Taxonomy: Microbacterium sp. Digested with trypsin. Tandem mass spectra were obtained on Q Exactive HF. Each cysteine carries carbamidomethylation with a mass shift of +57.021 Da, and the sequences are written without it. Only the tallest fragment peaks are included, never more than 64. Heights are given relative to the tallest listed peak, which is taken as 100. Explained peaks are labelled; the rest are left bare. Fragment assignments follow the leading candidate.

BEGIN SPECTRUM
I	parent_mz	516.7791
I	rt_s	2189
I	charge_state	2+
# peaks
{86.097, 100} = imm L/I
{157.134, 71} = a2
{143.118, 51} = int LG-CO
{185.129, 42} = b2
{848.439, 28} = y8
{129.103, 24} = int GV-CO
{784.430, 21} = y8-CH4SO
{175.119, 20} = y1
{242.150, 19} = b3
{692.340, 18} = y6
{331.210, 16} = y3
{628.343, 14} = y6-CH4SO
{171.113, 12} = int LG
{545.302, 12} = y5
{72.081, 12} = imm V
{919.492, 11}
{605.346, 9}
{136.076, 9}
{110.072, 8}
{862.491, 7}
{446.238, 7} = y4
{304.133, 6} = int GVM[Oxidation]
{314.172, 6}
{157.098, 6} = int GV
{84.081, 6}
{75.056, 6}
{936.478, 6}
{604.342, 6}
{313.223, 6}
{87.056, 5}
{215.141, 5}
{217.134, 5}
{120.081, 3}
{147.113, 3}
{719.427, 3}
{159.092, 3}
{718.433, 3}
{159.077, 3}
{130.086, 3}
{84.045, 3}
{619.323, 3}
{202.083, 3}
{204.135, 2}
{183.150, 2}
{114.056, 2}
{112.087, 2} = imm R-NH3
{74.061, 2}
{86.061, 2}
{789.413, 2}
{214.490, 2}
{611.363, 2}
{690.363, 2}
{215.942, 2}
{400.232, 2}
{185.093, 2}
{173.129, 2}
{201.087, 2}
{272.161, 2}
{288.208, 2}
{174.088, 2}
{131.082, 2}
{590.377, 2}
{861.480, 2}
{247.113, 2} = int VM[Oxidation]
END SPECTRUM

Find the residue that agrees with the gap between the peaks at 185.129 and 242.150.
That is a gap of 57.021, so it matches glycine (G) (residue mass 57.021).

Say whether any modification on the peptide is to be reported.
Yes. Modification(s): oxidation on M5.

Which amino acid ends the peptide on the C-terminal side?
R, that is, arginine.

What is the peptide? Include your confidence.
ALGVM[Oxidation]VDGVR - 99%

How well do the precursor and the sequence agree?
The calculated m/z equals 516.7790; accordingly, the error equals +0.3 ppm.

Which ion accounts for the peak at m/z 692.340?
For m/z 692.340, the assignment is y6: the last 6 residues (MVDGVR), charge 1+.

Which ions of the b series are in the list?
b2 and b3.

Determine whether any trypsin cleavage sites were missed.
None present.